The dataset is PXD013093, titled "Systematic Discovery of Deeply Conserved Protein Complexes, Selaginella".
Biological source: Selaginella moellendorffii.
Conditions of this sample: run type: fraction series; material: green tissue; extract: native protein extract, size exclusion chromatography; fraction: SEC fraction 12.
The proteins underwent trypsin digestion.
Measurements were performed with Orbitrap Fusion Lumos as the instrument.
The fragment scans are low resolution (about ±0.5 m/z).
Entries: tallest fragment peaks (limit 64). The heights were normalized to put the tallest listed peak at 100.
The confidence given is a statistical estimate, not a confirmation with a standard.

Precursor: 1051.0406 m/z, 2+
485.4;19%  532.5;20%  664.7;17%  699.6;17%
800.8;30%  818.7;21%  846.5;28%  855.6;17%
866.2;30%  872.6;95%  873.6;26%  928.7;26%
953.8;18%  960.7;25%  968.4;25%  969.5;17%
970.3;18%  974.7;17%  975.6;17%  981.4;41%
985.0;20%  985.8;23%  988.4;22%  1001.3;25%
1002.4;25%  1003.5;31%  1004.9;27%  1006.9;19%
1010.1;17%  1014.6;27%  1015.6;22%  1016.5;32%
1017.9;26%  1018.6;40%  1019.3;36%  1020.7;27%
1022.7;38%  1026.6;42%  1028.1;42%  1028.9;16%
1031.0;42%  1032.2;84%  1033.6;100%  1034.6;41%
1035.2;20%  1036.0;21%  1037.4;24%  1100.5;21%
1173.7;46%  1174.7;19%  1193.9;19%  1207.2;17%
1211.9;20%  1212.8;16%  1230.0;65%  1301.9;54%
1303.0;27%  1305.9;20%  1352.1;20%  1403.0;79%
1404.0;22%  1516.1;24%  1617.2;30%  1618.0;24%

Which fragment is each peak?
y4 532.5
y7 +PQD 872.6
y8 +L 985.8
y10 +ST 1173.7
y12 +GA 1301.9
y13 +T 1403.0
y14 +I 1516.1
y15 +T 1617.2
b4 485.4
b6 +TI 699.6
b7 +T 800.8
b9 +GA 928.7
b12 +STL 1230.0
y7-NH3 855.6
b12-H2O 1211.9
y7 isotope 873.6
y10 isotope 1174.7
b12-H2O isotope 1212.8
y12 isotope 1303.0
y13 isotope 1404.0
y15 isotope 1618.0

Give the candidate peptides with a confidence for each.
  KQDITITGASTLPQDEVER | 0.99

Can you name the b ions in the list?
b4, b6, b7, b9 and b12.